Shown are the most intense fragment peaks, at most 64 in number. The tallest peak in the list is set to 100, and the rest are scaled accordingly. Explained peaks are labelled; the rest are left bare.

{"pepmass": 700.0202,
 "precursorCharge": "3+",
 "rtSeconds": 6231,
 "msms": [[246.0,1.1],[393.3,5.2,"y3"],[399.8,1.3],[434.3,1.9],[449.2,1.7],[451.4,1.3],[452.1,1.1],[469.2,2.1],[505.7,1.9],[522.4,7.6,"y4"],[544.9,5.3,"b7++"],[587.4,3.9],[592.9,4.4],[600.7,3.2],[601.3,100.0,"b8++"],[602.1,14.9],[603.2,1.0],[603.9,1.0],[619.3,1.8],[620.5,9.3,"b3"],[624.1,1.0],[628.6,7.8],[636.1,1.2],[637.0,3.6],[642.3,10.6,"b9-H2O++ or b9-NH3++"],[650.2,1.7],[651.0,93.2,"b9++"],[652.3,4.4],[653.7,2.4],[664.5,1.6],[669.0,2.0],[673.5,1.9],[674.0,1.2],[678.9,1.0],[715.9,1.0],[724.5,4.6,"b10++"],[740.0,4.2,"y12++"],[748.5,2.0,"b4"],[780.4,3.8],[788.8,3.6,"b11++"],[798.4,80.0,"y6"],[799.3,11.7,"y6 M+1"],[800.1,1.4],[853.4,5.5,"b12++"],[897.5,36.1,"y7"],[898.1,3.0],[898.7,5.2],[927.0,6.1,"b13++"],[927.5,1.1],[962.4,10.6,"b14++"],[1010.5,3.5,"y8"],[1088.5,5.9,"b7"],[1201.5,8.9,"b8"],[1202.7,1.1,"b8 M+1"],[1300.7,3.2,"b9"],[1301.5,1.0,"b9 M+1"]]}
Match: (tmtpro)-ESVQD(-h2o)ENLVFEEFAR (0.60); alternatively (tmtpro)-ESVQDE(-h2o)NLVFEEFAR (0.25)

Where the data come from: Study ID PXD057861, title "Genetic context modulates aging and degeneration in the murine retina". organism=Mus musculus. Recorded for this sample: material: retina; mixed conditions: nine mouse strains at 4, 12 and 18 months, both sexes, plus pooled carrier channel. Proteolysis was carried out with trypsin. Spectra were recorded on Orbitrap Eclipse using CID fragmentation. Low-resolution MS/MS; allow 0.5 m/z on fragment masses.